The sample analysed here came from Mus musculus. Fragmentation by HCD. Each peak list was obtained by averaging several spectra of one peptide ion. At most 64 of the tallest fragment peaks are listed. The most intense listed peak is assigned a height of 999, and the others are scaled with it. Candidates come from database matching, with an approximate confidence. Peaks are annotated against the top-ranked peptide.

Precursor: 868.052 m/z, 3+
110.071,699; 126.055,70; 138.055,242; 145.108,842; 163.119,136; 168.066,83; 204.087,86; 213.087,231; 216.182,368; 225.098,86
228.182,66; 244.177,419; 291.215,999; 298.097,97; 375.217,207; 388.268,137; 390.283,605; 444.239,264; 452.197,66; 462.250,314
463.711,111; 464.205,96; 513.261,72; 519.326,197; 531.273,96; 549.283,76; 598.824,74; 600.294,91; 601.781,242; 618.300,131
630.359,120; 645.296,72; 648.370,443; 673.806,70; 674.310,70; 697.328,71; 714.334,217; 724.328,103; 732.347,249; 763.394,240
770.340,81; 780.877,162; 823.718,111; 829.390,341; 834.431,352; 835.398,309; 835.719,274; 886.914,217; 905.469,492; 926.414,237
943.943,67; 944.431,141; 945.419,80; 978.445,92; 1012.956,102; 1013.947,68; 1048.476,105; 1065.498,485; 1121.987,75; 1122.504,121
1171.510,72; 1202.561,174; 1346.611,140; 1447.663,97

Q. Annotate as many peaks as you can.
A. 291.22 = y1 | 390.28 = y2 | 519.33 = y3 | 648.37 = y4 | 763.39 = y5 | 834.43 = y6 | 905.47 = y7 | 1065.50 = y8 | 1202.56 = y9 | 601.78 = y9(2+) | 645.30 = y10(2+) | 1346.61 = y11 | 673.81 = y11(2+) | 1447.66 = y12 | 724.33 = y12(2+) | 780.88 = y13(2+) | 886.91 = y15(2+) | 943.94 = y16(2+) | 244.18 = b1 | 375.22 = b2 | 462.25 = b3 | 549.28 = b4 | 630.36 = y4-H2O | 1048.48 = y8-NH3 | 978.45 = y17-H3PO4(2+) | 444.24 = b3-H2O | 531.27 = b4-H2O | 618.30 = b5-H3PO4 | 732.35 = b6-H3PO4 | 829.39 = b7-H3PO4 | 944.43 = b8-H3PO4 | 216.18 = a1 | 835.40 = precursor-H3PO4(3+) | 213.09 = int(PD) | 225.10 = int(SH) | 298.10 = int(HC(+57.02)) | 110.07 = immonium H | 145.11 = tag ion | 674.31 = y11(2+) isotope | 835.72 = precursor-H3PO4(3+) isotope | 945.42 = b8-H3PO4 isotope

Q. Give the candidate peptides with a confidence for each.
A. (+144.10)-VMSSS(+79.97)NPDLTGSHC(+57.02)AADEEVK(+144.10), probability 0.95

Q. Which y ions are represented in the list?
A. y1, y2, y3, y4, y5, y6, y7, y8, y9, y10, y11, y12, y13, y15 and y16.